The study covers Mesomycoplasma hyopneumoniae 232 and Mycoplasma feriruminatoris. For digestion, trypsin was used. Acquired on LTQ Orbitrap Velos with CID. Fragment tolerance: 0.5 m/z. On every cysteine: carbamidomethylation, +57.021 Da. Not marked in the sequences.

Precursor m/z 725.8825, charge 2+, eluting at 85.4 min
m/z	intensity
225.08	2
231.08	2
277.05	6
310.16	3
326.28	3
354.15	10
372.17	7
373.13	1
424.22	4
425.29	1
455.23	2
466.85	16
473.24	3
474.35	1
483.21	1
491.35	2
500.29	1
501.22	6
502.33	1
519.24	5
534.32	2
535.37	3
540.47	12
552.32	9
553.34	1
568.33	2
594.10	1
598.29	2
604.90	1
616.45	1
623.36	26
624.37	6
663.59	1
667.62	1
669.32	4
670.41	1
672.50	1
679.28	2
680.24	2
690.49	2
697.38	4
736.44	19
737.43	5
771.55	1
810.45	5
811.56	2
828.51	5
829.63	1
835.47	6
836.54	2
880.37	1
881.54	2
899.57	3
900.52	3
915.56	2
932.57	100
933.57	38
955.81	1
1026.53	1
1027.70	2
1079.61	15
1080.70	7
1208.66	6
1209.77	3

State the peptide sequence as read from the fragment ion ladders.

Converting the precursor at m/z 725.8825 (2+) to neutral mass gives 1449.750 Da.

With water plus a proton (19.018) as the starting point, the y ladder from the C-terminus reads:
y2 310.16: +291.14 = a gap that could be C(+57.02) + M, or K/Q + Y
y3 424.22: +114.06 = N
y4 552.32: +128.10 = K/Q
y5 623.36: +71.04 = A
y6 736.44: +113.08 = L/I
y7 835.47: +99.03 = V
y8 932.57: +97.10 = P
y9 1079.61: +147.04 = F
y10 1208.66: +129.05 = E
What is left from the last y ion to MH+: 242.10 = a gap that could be E + L/I, or K/Q + N

b ions in order from the N-terminus, measured from a proton (1.007):
b(n) 372.17: +371.16 = an open gap
b(n) 519.24: +147.07 = F
b(n) 828.51: +309.27 = an open gap
b(n) 899.57: +71.06 = A
b(n) 1027.70: +128.13 = K/Q
From the last b ion to the whole peptide (MH+, less water): 405.05 = an open gap

Result: [gap 242.10]EFPVLA(K/Q)N[gap 291.14], incomplete where a mass is shown. Mass does not tell L from I, so L stands for either.

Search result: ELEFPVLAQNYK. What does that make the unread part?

EL accounts for the 242.10 gap (calc. 242.127).
YK accounts for the 291.14 gap (calc. 291.158).
The whole peptide comes to 1449.750 Da, against 1449.750 measured.

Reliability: 0.99
Annotation:
y2 310.16
y3 424.22
y4 552.32
y5 623.36
y6 736.44
y7 835.47
y8 932.57
y8²⁺ 466.85
y9 1079.61
y9²⁺ 540.47
y10 1208.66
b3 372.17
b4 519.24
b7 828.51
b8 899.57
b9 1027.70
y4-H2O 534.32
y4-NH3 535.37
b2-H2O 225.08
b3-H2O 354.15
b4-H2O 501.22
b5-H2O 598.29
b6-H2O 697.38
b7-H2O 810.45
a4 491.35
b3+i 373.13
y3+i 425.29
b4-H2O+i 502.33
y4+i 553.34
y5+i 624.37
y6+i 737.43
b7-H2O+i 811.56
b7+i 829.63
y7+i 836.54
y8+i 933.57
y9+i 1080.70
y10+i 1209.77